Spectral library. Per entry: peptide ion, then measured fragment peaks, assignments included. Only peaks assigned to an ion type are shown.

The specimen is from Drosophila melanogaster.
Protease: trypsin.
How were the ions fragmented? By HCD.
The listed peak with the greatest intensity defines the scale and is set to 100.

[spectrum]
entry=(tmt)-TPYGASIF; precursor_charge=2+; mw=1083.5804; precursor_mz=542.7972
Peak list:
- 120.08 | 55 = imm(F)
- 136.08 | 14 = imm(Y)
- 141.07 | 5 = internal AS-H2O
- 159.08 | 2 = internal AS
- 166.09 | 21 = y1
- 198.09 | 17 = internal GAS-H2O
- 216.10 | 2 = internal GAS
- 221.09 | 3 = internal YG
- 230.17 | 63 = whole tag
- 233.13 | 12 = internal PY-CO
- 261.12 | 6 = internal PY
- 279.17 | 2 = y2
- 303.22 | 29 = a1
- 318.14 | 12 = internal PYG
- 331.22 | 100 = b1
- 389.18 | 3 = internal PYGA
- 428.27 | 2 = b2
- 563.34 | 17 = a3
- 591.33 | 26 = b3
- 620.36 | 7 = a4
- 648.36 | 58 = b4
- 691.40 | 25 = a5
- 719.39 | 23 = b5
- 778.43 | 10 = a6
- 788.41 | 12 = b6-H2O
- 806.43 | 8 = b6
Probability correct: 0.99

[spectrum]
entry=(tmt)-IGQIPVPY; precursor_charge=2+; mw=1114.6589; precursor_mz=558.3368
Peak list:
- 136.08 | 9 = imm(Y)
- 182.08 | 5 = y1
- 186.09 | 2 = internal GQ
- 230.17 | 34 = whole tag
- 261.12 | 2 = y2-H2O
- 279.13 | 55 = y2
- 315.26 | 11 = a1
- 343.25 | 9 = b1
- 400.28 | 21 = b2
- 500.34 | 32 = a3
- 528.33 | 100 = b3
- 613.42 | 26 = a4
- 641.42 | 29 = b4
Probability correct: 0.95

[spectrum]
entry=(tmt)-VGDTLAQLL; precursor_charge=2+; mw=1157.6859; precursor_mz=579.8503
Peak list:
- 101.07 | 9 = imm(Q)
- 132.10 | 9 = y1
- 230.17 | 56 = whole tag
- 301.24 | 14 = a1
- 329.24 | 15 = b1
- 386.26 | 6 = b2
- 501.29 | 100 = b3
- 574.34 | 10 = a4
- 584.32 | 18 = b4-H2O
- 602.34 | 85 = b4
- 687.43 | 35 = a5
- 715.42 | 57 = b5
- 786.46 | 28 = b6
Probability correct: 0.99